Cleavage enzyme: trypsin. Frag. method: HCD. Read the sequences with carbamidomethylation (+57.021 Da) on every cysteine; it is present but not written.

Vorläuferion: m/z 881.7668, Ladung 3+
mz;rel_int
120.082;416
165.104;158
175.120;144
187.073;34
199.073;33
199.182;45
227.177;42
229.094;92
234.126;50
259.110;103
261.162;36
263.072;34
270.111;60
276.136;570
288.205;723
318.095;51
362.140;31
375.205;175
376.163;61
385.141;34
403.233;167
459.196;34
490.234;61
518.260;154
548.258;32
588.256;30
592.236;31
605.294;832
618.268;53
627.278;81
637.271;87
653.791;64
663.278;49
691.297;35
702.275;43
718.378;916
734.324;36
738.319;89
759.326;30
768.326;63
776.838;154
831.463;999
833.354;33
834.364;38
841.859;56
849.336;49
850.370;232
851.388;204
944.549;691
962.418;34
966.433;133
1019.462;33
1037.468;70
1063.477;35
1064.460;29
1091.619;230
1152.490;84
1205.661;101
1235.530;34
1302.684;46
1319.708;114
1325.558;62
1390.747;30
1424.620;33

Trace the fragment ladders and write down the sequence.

Taking the precursor at m/z 881.7668 with its charge of 3+, we get a neutral mass of 2642.279 Da.

y ladder as read from the C-terminus, with water plus a proton (19.018) as the base:
y1 175.120: +156.102 = R
y2 288.205: +113.085 = L/I
y3 403.233: +115.028 = D
y4 518.260: +115.027 = D
y5 605.294: +87.034 = S
y6 718.378: +113.084 = L/I
y7 831.463: +113.085 = L/I
y8 944.549: +113.086 = L/I
y9 1091.619: +147.070 = F
y10 1205.661: +114.042 = N
y11 1319.708: +114.047 = N
y12 1390.747: +71.039 = A
Final y -> MH+: 1252.54 = a gap of unknown composition

b series, N-terminal end first, starting from the mass of a proton (1.007):
b2 276.136: +275.129 = a gap, perhaps F + Q, or K + M(+15.99)
b3 375.205: +99.069 = V
b4 490.234: +115.029 = D
b5 637.271: +147.037 = M(+15.99)
b6 738.319: +101.048 = T
b8 966.433: +228.114 = a gap, perhaps D + L/I, or E + V
b9 1037.468: +71.035 = A
b10 1152.490: +115.022 = D

Joining the ladders at b 1152.490 and y 1390.747: 101.06 = T

Putting the steps together: [275.129]VDM[Oxidation]T[228.114]ADTANNFLLLSDDLR. This is not a full sequence. Leu and Ile weigh the same, so both are written L.

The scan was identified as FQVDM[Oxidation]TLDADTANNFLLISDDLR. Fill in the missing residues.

- FQ: calculated 275.127, observed 275.129
- LD: calculated 228.111, observed 228.114
The peptide's calculated mass is 2642.253 Da.

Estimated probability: 0.99
Matched peaks: 175.120: y1+ | 288.205: y2+ | 403.233: y3+ | 518.260: y4+ | 605.294: y5+ | 718.378: y6+ | 831.463: y7+ | 944.549: y8+ | 1091.619: y9+ | 1205.661: y10+ | 1319.708: y11+ | 1390.747: y12+ | 276.136: b2+ | 375.205: b3+ | 490.234: b4+ | 637.271: b5+ | 738.319: b6+ | 966.433: b8+ | 1037.468: b9+ | 1152.490: b10+ | 1302.684: y11-NH3+ | 259.110: b2-NH3+ | 1019.462: b9-H2O+ | 1235.530: b11-H2O+ | 187.073: int. DA | 199.182: int. LL-CO | 227.177: int. LL | 229.094: int. NN | 261.162: int. FL | 263.072: int. DM[Oxidation] | 318.095: int. SDD | 362.140: int. VDM[Oxidation] | 376.163: int. NNF | 120.082: immonium F